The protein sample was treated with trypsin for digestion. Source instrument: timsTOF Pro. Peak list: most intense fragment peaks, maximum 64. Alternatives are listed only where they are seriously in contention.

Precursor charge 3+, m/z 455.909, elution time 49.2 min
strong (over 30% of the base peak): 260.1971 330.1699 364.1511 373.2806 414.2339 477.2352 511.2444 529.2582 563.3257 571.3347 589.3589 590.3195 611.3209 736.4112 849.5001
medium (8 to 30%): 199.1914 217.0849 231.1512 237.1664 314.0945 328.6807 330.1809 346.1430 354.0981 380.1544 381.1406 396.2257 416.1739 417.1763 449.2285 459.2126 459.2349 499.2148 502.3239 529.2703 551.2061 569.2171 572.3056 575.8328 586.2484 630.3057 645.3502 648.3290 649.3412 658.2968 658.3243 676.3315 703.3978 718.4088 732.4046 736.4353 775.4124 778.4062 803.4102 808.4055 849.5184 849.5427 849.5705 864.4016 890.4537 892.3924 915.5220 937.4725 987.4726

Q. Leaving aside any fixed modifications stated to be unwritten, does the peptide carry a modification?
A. Yes, specifically deamidation on Q9.

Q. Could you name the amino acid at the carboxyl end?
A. Residue: lysine (K).

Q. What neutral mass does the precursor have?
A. 1364.705 Da, where the mass equals 3 times (m/z − 1.00728).

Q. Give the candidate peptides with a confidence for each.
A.
1. TDDGKLFSQ(deam)LIK, 0.99

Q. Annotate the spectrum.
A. y2 (260.1971) | y3 (373.2806) | y4 (502.3239) | y5 (589.3589) | y6 (736.4353) | y7 (849.5001) | b2 (217.0849) | b6 (630.3057) | b8 (864.4016) | y5-H2O (571.3347) | y6-H2O (718.4088) | b3-H2O (314.0945) | b5-H2O (499.2148) | internal FSQ(deam)-H2O (346.1430) | internal FSQ(deam) (364.1511) | internal DGKL (414.2339) | internal LFSQ(deam) (477.2352)

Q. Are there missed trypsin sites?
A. 1, after K5.

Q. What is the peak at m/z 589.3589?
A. mz=589.3589; ion=y5; description=the last 5 residues (SQLIK), charge 1+

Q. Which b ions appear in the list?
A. b2, b6 and b8.

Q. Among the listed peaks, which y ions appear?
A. y2, y3, y4, y5, y6 and y7.